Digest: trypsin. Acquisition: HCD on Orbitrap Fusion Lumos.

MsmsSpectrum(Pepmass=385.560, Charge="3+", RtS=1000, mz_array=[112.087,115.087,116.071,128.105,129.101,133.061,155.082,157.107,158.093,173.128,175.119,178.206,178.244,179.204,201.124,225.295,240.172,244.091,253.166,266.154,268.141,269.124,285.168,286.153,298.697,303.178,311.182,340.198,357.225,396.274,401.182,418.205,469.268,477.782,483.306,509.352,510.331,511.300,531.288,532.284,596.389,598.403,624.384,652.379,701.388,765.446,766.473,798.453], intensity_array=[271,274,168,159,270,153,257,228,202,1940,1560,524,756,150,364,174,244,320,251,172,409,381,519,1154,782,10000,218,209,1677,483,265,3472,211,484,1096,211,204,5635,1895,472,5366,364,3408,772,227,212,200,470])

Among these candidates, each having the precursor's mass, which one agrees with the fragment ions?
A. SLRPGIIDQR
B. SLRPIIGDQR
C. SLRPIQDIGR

A = SLRPGIIDQR. Series b and y, matched ions: 11 for A, 8 for B and 6 for C.

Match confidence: 0.99
Assigned peaks: 112.087 -> imm R-NH3, 155.082 -> internal PG, 158.093 -> y1-NH3, 173.128 -> a2, 175.119 -> y1, 201.124 -> b2, 285.168 -> y2-H2O, 286.153 -> y2-NH3, 303.178 -> y2, 311.182 -> internal RPG, 340.198 -> b3-NH3, 357.225 -> b3, 401.182 -> y3-NH3, 418.205 -> y3, 469.268 -> y8-NH3++, 477.782 -> y8++, 483.306 -> a5, 511.300 -> b5, 531.288 -> y4, 596.389 -> a6, 624.384 -> b6, 701.388 -> y6, 798.453 -> y7